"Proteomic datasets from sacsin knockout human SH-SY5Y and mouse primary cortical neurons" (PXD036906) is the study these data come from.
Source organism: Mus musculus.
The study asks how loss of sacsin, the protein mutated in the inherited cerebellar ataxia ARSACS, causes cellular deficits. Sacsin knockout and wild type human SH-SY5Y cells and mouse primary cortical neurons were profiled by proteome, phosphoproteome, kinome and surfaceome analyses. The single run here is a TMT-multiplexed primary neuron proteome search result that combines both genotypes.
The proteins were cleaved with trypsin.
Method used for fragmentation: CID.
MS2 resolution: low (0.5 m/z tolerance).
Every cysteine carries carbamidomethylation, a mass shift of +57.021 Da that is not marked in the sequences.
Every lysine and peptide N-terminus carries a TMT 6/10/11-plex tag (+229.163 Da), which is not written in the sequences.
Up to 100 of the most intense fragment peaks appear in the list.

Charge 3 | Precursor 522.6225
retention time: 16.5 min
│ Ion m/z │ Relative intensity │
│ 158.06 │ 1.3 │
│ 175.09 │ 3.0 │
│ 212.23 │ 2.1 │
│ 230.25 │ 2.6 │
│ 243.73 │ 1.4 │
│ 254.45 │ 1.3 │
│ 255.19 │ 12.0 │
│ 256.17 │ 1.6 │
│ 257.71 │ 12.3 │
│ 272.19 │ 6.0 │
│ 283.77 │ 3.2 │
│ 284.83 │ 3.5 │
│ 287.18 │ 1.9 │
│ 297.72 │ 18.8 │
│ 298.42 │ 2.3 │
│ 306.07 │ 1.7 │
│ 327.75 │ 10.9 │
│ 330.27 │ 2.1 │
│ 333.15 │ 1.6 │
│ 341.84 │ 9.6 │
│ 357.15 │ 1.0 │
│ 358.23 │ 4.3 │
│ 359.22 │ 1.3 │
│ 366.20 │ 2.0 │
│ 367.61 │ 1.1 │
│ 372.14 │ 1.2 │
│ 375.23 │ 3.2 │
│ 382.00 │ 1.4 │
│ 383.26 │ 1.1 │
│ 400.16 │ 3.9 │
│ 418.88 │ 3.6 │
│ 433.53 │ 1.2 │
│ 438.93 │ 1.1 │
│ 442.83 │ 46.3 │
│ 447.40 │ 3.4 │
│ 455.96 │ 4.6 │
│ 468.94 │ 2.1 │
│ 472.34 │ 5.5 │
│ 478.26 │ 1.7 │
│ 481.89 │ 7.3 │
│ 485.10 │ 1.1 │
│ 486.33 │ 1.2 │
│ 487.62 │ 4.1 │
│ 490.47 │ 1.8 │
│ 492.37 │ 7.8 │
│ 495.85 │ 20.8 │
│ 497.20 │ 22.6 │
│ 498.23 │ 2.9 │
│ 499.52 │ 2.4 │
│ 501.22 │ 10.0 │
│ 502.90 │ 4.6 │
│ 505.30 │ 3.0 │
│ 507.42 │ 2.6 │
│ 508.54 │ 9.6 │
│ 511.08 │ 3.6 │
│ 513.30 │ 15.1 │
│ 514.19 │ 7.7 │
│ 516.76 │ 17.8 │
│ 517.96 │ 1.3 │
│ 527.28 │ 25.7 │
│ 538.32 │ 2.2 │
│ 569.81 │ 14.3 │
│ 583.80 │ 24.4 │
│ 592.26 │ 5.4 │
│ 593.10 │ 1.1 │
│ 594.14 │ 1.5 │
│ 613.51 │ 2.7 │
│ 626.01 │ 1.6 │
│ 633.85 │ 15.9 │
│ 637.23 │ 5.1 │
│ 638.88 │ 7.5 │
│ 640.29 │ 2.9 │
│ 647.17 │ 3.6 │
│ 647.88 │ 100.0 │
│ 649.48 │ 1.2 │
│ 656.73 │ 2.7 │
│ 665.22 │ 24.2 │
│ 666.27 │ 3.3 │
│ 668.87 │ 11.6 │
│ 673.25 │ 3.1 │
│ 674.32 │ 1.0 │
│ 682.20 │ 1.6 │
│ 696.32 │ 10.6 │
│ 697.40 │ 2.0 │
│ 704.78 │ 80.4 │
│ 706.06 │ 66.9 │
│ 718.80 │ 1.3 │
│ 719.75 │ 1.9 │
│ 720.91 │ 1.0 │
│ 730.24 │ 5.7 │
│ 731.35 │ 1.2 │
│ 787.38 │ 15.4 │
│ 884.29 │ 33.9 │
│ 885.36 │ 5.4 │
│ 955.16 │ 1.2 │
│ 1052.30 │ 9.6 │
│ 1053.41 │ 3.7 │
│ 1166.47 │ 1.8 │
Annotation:
- 647.88: b11²⁺
- 442.83: y8²⁺
- 884.29: y8
- 583.80: b10²⁺
- 665.22: b5-NH3
- 497.20: b3-NH3
- 516.76: precursor-H2O³⁺
- 787.38: y7
- 513.30: y4
- 257.71: b3²⁺
- 255.19: y2-NH3
- 696.32: b12²⁺
- 1052.30: y10
- 341.84: b5²⁺
- 272.19: y2
- 730.24: y6
- 885.36: y8 iso1
- 358.23: b2
- 400.16: y3
- 418.88: b7²⁺
- 447.40: b8²⁺
- 666.27: b5-NH3 iso1
- 673.25: y5
- 175.09: y1
- 640.29: y12²⁺
- 498.23: b3-NH3 iso1
- 330.27: a2
- 359.22: b2 iso1
- 731.35: y6 iso1
- 674.32: y5 iso1
Proposed sequence: GARPAPGGCIQPR, 99%
Modifications: only the fixed ones
Formula: C63[13C]4H113N22[15N]O18S
Calculated monoisotopic mass: 1564.8459 Da
Bond coverage: 11 of 12
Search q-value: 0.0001
Protein: Calcium/calmodulin-dependent protein kinase kinase 2 (Camkk2, Q8C078)
Protein positions: 215-227
Measured neutral mass: 1564.846 Da